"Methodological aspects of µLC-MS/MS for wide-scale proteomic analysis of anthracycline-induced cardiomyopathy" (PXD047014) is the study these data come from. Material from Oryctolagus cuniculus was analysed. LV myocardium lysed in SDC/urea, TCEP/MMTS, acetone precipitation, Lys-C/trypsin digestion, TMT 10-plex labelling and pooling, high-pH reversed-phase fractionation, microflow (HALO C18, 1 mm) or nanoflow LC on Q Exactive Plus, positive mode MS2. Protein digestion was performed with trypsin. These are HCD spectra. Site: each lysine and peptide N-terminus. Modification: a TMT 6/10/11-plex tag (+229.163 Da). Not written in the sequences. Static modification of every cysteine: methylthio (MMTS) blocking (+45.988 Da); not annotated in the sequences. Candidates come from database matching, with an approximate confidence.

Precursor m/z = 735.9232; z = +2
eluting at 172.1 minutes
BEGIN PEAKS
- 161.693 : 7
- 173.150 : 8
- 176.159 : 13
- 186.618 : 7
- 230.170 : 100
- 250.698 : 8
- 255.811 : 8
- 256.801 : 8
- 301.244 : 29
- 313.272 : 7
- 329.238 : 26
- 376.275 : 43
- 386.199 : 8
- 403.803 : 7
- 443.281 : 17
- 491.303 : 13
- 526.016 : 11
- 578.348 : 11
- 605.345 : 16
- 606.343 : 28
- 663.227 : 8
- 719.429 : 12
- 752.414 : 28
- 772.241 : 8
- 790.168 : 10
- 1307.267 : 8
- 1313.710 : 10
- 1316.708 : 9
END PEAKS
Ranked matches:
1) VNYIFNDK (0.99)
PTMs: only the fixed ones | Molecular formula: C63[13C]8H109N13[15N]2O18 | Calculated monoisotopic mass: 1469.8284 Da | Matched intensity: 69% | Backbone bonds with an ion: 7 of 7 | Protein: Myomesin-1 (MYOM1, A0A5F9DAG5) | Residues: 1298-1305 | Taxon: Oryctolagus cuniculus | Measured neutral mass: 1469.832 Da
Annotation: whole tag = 230.170 | y1 = 376.275 | a1 = 301.244 | b3 = 606.343 | y4 = 752.414 | b1 = 329.238 | b2 = 443.281 | y3 = 605.345 | y2 = 491.303 | b4 = 719.429 | a3 = 578.348